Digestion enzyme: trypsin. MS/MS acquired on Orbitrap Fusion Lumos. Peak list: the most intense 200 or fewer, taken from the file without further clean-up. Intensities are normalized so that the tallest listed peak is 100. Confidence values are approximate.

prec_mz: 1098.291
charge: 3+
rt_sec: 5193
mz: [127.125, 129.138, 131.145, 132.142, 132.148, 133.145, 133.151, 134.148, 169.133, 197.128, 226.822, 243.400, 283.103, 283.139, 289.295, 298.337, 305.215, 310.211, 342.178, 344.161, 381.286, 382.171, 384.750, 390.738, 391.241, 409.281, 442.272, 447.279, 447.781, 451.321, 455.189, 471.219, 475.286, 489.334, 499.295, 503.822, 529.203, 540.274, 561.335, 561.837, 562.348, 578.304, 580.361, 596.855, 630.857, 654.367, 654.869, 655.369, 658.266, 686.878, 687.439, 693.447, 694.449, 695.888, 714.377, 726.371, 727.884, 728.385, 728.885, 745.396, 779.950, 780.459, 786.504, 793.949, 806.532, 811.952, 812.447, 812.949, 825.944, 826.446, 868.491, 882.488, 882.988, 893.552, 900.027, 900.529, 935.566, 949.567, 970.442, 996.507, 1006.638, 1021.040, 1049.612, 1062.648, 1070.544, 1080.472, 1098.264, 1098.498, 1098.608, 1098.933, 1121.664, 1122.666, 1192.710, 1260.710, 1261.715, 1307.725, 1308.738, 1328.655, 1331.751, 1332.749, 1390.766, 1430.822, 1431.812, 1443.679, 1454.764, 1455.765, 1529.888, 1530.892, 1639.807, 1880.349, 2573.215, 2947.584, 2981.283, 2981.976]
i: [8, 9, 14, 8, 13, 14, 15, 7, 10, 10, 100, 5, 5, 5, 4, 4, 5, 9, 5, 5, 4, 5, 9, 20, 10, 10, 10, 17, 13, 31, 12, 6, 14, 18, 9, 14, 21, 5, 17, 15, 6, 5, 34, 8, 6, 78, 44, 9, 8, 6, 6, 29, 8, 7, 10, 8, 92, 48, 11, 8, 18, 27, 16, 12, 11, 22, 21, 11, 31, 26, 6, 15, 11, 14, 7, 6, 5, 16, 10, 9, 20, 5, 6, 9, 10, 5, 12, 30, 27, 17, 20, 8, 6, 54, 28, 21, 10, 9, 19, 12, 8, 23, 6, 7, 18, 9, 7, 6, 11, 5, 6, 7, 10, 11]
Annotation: 727.884 b11^2+; 654.367 b10^2+; 1260.710 y8; 728.385 b11^2+ M+1; 654.869 b10^2+ M+1; 580.361 y2; 825.944 b13^2+; 451.321 y1; 693.447 y3; 1261.715 y8 M+1; 826.446 b13^2+ M+1; 1430.822 y10; 1307.725 b10; 390.738 b5^2+; 1121.664 b8; 1006.638 b7; 1331.751 y9; 1454.764 b11; 447.279 b6^2+; 561.335 b8^2+; 133.151 tag reporter; 882.488 b14^2+; 561.837 b8^2+ M+1; 133.145 tag reporter; 893.552 b6; 131.145 tag reporter; 503.822 b7^2+; 132.148 tag reporter; 447.781 b6^2+ M+1; 1332.749 y9 M+1; 455.189 internal-PNNE; 728.885 b11^2+ M+2; 806.532 y4; 882.988 b14^2+ M+1; 1308.738 b10 M+1; 169.133 internal-PV-CO; 409.281 internal-PVIV; 391.241 b5^2+ M+1; 197.128 internal-PV; 442.272 b1; 1455.765 b11 M+1; 499.295 b2; 129.138 tag reporter; 655.369 b10^2+ M+2; 310.211 internal-PVI; 1390.766 b11-CH4SO; 1122.666 b8 M+1; 596.855 b9^2+; 132.142 tag reporter; 127.125 tag reporter; 694.449 y3 M+1; 1529.888 y11; 134.148 tag reporter; 471.219 internal-NNEL; 1530.892 y11 M+1; 1192.710 b9; 562.348 y2-H2O; 1049.612 y6; 630.857 y8^2+; 283.139 internal-APN; 305.215 intact tag; 935.566 y5
Candidates: {"[TMTpro]-HGPLALIDADM[Oxidation]PVIVVAPNNELLEK[TMTpro]": "99%"}
Modifications: a TMTpro tag on the N-terminus, oxidation on M11 and a TMTpro tag on K25
Elemental formula: C136[13C]14H248N32[15N]4O43S
Theoretical neutral mass: 3291.8398 Da
Matched intensity: 63%
Cleavages seen: 20 of 24
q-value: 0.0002
Precursor neutral mass: 3291.851 Da